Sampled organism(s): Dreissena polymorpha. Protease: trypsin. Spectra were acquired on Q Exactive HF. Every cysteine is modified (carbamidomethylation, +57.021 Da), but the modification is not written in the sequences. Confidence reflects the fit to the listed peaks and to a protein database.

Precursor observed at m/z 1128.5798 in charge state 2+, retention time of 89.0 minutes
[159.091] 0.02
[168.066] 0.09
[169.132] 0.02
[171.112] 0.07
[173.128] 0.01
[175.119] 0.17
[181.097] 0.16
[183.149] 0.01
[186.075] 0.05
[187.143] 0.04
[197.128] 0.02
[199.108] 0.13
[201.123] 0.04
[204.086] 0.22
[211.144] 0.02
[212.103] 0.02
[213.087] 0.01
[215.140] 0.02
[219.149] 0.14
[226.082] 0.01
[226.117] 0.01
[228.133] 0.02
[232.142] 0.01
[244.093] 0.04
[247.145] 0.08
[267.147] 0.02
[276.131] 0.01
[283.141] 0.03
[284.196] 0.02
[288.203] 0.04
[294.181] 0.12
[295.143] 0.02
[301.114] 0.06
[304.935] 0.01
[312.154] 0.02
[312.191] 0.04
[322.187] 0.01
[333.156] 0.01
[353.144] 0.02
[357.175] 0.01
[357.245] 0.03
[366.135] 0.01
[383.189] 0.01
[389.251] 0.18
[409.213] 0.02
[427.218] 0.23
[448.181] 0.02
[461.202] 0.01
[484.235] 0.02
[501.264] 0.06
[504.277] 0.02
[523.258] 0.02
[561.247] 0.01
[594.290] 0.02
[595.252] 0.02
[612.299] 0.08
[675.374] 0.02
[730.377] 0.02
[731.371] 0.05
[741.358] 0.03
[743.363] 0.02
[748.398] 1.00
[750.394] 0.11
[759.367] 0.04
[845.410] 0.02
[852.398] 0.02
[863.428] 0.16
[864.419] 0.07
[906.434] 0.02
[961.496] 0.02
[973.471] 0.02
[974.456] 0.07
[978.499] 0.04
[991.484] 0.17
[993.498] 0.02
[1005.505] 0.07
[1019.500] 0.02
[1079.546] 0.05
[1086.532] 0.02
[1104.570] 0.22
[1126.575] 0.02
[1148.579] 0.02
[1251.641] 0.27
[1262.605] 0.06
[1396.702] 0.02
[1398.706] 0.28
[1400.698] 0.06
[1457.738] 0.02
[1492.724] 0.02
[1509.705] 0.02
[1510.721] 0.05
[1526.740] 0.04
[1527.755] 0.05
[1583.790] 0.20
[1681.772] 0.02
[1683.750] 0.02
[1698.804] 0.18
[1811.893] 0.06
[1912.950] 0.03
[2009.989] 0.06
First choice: FVPTIDGQFFLQDPFDTLR - 90%
PTMs: none; Monoisotopic mass: 2255.1263 Da; Precursor mass error: +8.3 ppm; Matched intensity: 73%; Bond coverage: 16 of 18; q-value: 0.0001; From protein: Carboxylic ester hydrolase (DPMN_011865, A0A9D4N4U1); Location: 306-324; Species: Dreissena polymorpha; Precursor neutral mass: 2255.145 Da
Peak annotations:
  169.132 VP-28 internal
  171.112 PT-28 internal
  175.119 y1
  181.097 PT-18 internal
  187.143 TI-28 internal
  197.128 VP internal
  199.108 PT internal
  213.087 DP internal
  215.140 TI internal
  219.149 a2
  244.093 QD internal
  247.145 b2
  267.147 FF-28 internal
  288.203 y2
  294.181 PTI-18 internal
  295.143 FF internal
  301.114 DGQ internal
  312.191 PTI internal
  333.156 GQF internal
  357.175 LQD internal
  389.251 y3
  427.218 PTID internal
  448.181 DGQF internal
  461.202 PFDT internal
  504.277 y4
  612.299 PTIDGQ internal
  730.377 b7
  731.371 y6-17
  748.398 y6
  845.410 y7-18
  863.428 y7
  973.471 y8-18
  974.456 y8-17
  991.484 y8
  1005.505 b9
  1104.570 y9
  1251.641 y10
  1398.706 y11
  1583.790 y13
  1681.772 y14-17
  1698.804 y14
  1811.893 y15
  1912.950 y16
  2009.989 y17